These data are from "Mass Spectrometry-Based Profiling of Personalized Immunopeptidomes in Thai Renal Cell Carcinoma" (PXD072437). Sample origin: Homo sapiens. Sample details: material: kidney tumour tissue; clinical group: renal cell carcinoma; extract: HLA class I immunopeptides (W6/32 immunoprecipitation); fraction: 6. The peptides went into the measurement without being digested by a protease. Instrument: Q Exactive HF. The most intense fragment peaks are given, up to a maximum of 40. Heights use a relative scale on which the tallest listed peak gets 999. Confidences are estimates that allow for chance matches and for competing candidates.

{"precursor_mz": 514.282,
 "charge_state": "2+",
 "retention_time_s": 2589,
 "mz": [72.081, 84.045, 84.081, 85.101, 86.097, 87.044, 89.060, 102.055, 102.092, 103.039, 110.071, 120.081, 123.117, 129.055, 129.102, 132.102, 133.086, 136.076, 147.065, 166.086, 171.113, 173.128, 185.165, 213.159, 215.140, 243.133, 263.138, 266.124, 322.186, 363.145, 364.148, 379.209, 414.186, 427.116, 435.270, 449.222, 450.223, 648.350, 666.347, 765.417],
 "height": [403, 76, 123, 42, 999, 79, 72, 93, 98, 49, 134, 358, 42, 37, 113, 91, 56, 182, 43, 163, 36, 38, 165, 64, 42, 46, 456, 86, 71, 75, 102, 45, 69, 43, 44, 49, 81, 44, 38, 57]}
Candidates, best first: {"HQISSIVPF": "confident"}
Molecular formula: C48H74N12O13 | Theoretical neutral mass: 1026.5498 Da | Intensity explained: 63% | Bond coverage: 5 of 8 | From protein: Protein sel-1 homolog 3 (SEL1L3, Q68CR1) | Protein positions: 552-560 | Protein's organism: Homo sapiens | Stretches of unproven order: H1-Q2, S4-I6
Peak annotations: 72.081 [immonium V] | 84.045 [immonium Q-NH3] | 86.097 [immonium L/I] | 110.071 [immonium H] | 120.081 [immonium F] | 166.086 [y1] | 185.165 [int IV-CO] | 213.159 [int IV] | 263.138 [y2] | 266.124 [b2] | 379.209 [b3] | 648.350 [b6-H2O] | 666.347 [b6] | 765.417 [b7]